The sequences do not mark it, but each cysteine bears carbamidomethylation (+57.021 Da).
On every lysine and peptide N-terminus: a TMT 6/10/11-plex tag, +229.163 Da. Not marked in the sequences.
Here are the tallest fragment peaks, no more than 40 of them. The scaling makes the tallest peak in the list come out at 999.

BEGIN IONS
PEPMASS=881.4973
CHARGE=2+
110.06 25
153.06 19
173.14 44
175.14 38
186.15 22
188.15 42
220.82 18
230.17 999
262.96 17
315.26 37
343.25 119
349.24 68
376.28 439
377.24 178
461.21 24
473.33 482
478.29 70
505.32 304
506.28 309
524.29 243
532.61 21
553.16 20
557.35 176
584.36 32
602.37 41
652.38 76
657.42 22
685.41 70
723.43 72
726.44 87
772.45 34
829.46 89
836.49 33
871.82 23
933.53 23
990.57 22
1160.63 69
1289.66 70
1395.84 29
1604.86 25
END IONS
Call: LVDQSGPPHEPK, confident, 99%
PTMs: only the fixed ones
Elemental formula: C73[13C]8H130N18[15N]2O23
Error: -1.5 ppm
Backbone bonds with an ion: 9 of 11
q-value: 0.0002
Protein match: Double-stranded RNA-specific adenosine deaminase (ADAR, P55265)
Location: 746-757
Taxon: Homo sapiens
Stretches of unproven order: V2-D3, P8-H9
Fragment ions:
376.28  y1+
473.33  y2+
602.37  y3+
836.49  y5+
933.53  y6+
990.57  y7+
343.25  b1+
557.35  b3+
685.41  b4+
772.45  b5+
829.46  b6+
1160.63  b9+
1289.66  b10+
584.36  y3-H2O+
315.26  a1+
461.21  int. PPHE
230.17  intact tag

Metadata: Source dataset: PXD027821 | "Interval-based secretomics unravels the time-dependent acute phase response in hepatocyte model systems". Biological source: Homo sapiens. The enzyme used for digestion was trypsin. Note that the instrument was Q Exactive.